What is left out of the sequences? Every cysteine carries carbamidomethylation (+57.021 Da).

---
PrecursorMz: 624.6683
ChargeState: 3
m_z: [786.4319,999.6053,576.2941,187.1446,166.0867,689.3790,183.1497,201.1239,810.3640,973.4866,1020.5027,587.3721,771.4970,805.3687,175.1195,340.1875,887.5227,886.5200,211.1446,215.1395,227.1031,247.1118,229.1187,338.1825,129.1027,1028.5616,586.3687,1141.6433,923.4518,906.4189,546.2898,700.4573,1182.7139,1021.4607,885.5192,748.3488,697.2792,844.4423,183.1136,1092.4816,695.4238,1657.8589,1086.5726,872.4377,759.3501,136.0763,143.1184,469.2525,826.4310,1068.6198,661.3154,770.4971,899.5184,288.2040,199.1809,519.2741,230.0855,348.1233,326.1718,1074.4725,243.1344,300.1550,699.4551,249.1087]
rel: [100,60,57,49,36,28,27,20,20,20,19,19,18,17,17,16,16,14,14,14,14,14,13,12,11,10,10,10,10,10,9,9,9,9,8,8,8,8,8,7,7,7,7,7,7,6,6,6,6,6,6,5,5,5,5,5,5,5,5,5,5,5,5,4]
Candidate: TLDDGTKLEIPLGALCR (prob. 0.99)
Calculated monoisotopic mass: 1870.9822 Da
Intensity explained: 39%
Cleavages seen: 9 of 16
Taxon: Streptomyces rimosus
Observed mass: 1870.983 Da
Fragment ions:
786.4319  y7
576.2941  y5
187.1446  a2
689.3790  y6
973.4866  b9
175.1195  y1
340.1875  int(EIP)
215.1395  b2
1028.5616  y9
1141.6433  y10
844.4423  b8
1657.8589  y15
1086.5726  b10
826.4310  b8-H2O
899.5184  y8
519.2741  y4

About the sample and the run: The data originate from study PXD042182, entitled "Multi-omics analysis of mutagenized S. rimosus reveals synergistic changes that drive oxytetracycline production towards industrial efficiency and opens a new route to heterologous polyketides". This sample is of Streptomyces rimosus subsp. rimosus origin. Recorded for this sample: material: cells. Cleaved with trypsin. The spectra were recorded on Q Exactive HF. Peaks come from MaxQuant's processed lists, in which most multiply charged fragments are given as 1+.